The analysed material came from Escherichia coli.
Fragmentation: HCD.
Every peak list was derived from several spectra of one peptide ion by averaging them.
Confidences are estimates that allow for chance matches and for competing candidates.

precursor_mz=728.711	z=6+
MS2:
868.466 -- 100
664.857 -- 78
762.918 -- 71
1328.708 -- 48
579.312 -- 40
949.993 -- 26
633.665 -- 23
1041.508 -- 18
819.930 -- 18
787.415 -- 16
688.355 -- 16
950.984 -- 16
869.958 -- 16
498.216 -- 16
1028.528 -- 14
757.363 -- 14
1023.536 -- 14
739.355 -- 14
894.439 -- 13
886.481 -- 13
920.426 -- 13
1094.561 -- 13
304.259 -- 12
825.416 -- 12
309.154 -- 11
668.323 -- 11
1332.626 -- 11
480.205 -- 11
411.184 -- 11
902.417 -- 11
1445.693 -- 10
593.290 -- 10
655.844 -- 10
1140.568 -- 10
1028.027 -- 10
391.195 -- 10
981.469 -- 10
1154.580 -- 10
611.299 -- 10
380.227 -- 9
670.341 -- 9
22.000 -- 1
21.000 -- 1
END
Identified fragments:
868.466: y16^2
664.857: y12^2
762.918: y14^2
1328.708: y12
579.312: y16^3
949.993: y17^2
633.665: y17^3
819.930: y15^2
787.415: y7
688.355: y6
498.216: b5
1028.528: y19^2 iso1
1023.536: y9
739.355: b8
886.481: y8
1094.561: y10
309.154: int PNP
668.323: b7
480.205: b5-18
411.184: b4
902.417: b9
593.290: b6-18
655.844: y12-18^2
1028.027: y19^2
391.195: int AGVY
611.299: b6
670.341: y6-18
Possible sequences:
1) E(-18.01)IADSIGAYLFVDM(+15.99)AHVAGLVAAGVYPNPVPHAHVVTTTTHK (90%)
PTMs: cyclisation to pyroglutamate on E1 and oxidation on M14; Species: Escherichia coli